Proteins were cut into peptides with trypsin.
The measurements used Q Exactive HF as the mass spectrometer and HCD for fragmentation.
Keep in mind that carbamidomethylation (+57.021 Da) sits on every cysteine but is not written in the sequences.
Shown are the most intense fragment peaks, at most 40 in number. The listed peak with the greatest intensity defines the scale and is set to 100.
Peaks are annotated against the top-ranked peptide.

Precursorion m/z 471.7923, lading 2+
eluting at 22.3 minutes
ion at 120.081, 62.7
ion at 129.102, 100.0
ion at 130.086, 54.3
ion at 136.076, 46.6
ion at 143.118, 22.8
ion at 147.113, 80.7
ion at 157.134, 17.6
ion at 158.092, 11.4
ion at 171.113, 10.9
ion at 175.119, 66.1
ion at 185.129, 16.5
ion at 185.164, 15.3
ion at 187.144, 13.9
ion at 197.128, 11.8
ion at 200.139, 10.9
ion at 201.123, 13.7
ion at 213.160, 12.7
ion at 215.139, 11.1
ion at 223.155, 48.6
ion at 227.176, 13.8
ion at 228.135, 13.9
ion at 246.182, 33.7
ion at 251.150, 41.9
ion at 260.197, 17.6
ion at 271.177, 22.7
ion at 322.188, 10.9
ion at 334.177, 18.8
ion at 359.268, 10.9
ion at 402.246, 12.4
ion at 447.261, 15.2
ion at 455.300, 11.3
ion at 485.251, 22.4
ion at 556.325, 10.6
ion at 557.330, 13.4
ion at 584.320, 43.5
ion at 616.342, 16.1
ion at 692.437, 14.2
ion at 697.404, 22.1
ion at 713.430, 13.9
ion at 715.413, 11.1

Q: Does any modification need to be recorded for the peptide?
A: No reportable modification.

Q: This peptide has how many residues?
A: A total of 8 residues.

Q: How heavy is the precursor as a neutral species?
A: Applying (m/z − 1.00728) × 2 yields 941.570 Da.

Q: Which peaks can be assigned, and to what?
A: 129.102 y1-H2O, 130.086 y1-NH3, 136.076 imm. Y, 147.113 y1, 157.134 int(LA-CO), 185.129 int(LA), 185.164 int(VL-CO), 213.160 int(VL), 223.155 a2, 246.182 y2, 251.150 b2, 322.188 b3, 334.177 int(AYV), 359.268 y3, 447.261 int(LAYV), 485.251 b4, 556.325 a5, 584.320 b5, 692.437 y6, 697.404 b6

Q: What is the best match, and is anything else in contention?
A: HLAYVLVK (very strong, 99%)